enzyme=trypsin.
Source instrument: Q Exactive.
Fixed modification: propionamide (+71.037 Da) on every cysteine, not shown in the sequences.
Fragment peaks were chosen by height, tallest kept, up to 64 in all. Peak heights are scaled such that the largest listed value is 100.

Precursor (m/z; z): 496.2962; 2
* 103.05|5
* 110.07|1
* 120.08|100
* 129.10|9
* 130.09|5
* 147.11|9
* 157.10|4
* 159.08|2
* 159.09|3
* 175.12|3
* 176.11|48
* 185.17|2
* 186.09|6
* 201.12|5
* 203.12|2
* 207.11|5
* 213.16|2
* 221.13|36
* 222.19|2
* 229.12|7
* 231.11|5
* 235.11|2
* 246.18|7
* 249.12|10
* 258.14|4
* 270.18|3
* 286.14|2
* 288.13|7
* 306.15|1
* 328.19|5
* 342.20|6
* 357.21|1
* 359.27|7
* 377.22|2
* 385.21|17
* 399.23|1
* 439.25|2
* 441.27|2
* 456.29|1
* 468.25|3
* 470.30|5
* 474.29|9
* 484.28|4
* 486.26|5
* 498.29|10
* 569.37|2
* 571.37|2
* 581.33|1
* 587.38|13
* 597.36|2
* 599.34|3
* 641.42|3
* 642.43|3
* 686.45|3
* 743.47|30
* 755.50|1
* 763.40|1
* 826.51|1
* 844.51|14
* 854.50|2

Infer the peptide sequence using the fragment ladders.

Precursor m/z = 496.2962, charge = 2+, neutral mass = 990.578 Da.

Take water plus a proton (19.018) as the start and read the y series from the C-terminus:
y1 147.11: +128.09 = K
y2 246.18: +99.07 = V
y3 359.27: +113.09 = L/I
y4 474.29: +115.02 = D
y5 587.38: +113.09 = L/I
y6 686.45: +99.07 = V
y7 743.47: +57.02 = G
y8 844.51: +101.04 = T
From: last y ion; to: whole peptide (MH+); difference: 147.08 = F

b ladder from the N-terminus, baseline proton = 1.007:
b2 249.12: +248.11 = maybe F + T; order not shown
b3 306.15: +57.03 = G

Sequence matched: FTGVIDLVK (theoretical mass 990.575 Da). Caveat: nothing in these steps tells L from I.

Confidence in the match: 99%
Ion assignments:
120.08: Imm-F
221.13: a2
743.47: y7
385.21: GVID internal
844.51: y8
587.38: y5
249.12: b2
147.11: y1
474.29: y4
129.10: y1-H2O
246.18: y2
288.13: b3-H2O
359.27: y3
229.12: ID internal
342.20: IDL internal
201.12: ID-CO internal
231.11: b2-H2O
328.19: VID internal
130.09: y1-NH3
157.10: GV internal
258.14: TGV internal
686.45: y6
270.18: GVI internal
569.37: y5-H2O
441.27: VIDL internal
159.08: TG internal
185.17: VI-CO internal
213.16: VI internal
306.15: b3
826.51: y8-H2O